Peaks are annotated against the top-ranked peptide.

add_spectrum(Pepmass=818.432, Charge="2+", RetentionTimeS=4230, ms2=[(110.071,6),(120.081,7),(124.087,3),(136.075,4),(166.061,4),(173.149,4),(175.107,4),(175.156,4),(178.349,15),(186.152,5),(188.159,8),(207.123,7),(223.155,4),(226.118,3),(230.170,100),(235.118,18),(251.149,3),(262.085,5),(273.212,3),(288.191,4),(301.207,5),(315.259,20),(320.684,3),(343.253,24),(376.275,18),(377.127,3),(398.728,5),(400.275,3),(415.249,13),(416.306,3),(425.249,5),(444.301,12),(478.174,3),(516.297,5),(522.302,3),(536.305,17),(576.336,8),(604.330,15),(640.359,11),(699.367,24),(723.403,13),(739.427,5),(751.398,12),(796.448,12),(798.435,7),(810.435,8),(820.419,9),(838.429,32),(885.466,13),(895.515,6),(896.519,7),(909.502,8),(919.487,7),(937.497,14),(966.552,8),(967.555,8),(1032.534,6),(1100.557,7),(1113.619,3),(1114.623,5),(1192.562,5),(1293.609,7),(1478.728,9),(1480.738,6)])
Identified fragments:
376.275,y1 +K(tmt)
536.305,y2 +C(cam)
699.367,y3 +Y
798.435,y4 +V
885.466,y5 +S
1032.534,y6 +F
1192.562,y7 +C(cam)
1293.609,y8 +T
343.253,b1 +(tmt)-L
444.301,b2 +T
604.330,b3 +C(cam)
751.398,b4 +F
838.429,b5 +S
937.497,b6 +V
1100.557,b7 +Y
820.419,b5-H2O
919.487,b6-H2O
315.259,a1
416.306,a2
576.336,a3
723.403,a4
810.435,a5
909.502,a6
262.085,int TC(cam)
120.081,imm F
136.075,imm Y
230.170,whole tag
What it could be:
1. (tmt)-LTC(cam)FSVYC(cam)K(tmt) - very strong, 99%
Explained intensity: 64%
Backbone bonds with an ion: 8 of 8
Precursor neutral mass: 1634.849 Da

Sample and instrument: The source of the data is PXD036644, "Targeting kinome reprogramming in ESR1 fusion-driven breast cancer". Species in the dataset: Homo sapiens and Mus musculus. Experimental condition: material: patient-derived xenograft tumor; clinical group: ER-positive breast cancer; fraction: 04. The proteins had been digested by trypsin. Note that the data were acquired on LTQ Orbitrap with HCD fragmentation.